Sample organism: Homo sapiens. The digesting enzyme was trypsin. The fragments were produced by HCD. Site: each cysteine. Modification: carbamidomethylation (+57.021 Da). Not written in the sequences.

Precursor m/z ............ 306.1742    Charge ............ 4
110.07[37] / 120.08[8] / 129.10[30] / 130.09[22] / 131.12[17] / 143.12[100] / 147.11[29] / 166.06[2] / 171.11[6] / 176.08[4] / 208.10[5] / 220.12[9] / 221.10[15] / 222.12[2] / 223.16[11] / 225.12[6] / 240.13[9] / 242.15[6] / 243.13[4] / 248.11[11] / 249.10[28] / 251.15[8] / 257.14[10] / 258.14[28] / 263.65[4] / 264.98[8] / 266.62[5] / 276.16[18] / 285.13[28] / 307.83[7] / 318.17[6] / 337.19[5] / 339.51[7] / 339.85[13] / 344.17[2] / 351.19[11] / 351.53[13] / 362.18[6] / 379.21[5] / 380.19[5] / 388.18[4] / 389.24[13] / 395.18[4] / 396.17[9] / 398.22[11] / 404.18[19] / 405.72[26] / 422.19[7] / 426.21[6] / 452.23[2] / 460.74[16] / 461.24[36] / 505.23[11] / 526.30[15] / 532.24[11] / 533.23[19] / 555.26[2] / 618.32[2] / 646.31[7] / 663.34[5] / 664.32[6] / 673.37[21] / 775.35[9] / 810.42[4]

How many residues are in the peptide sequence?
10 residues in total.

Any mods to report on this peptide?
No, nothing to report.

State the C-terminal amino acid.
K, that is, lysine.

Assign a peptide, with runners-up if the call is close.
  GILQHFHIEK - 99%

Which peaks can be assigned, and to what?
110.07 immonium H
120.08 immonium F
129.10 y1-H2O+
130.09 y1-NH3+
143.12 a2+
147.11 y1+
171.11 b2+
223.16 HI-CO internal
225.12 IE-H2O internal
242.15 LQ internal
243.13 IE internal
251.15 HI internal
257.14 HF-CO internal
258.14 y2-H2O+
263.65 y4++
276.16 y2+
285.13 HF internal
337.19 y5++
351.19 y8+++
351.53 y8+++ isotope
362.18 HIE-H2O internal
379.21 LQH internal
380.19 HIE internal
389.24 y3+
398.22 FHI internal
405.72 y6++
422.19 HFH internal
460.74 y7-H2O++
461.24 y7-NH3++
526.30 y4+
673.37 y5+
810.42 y6+

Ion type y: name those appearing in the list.
y1, y2, y3, y4, y5, y6 and y8.

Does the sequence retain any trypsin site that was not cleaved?
Missed cleavages: none.

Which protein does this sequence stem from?
Chordin-like protein 1 (CHRDL1, Q9BU40), residues 384 to 393.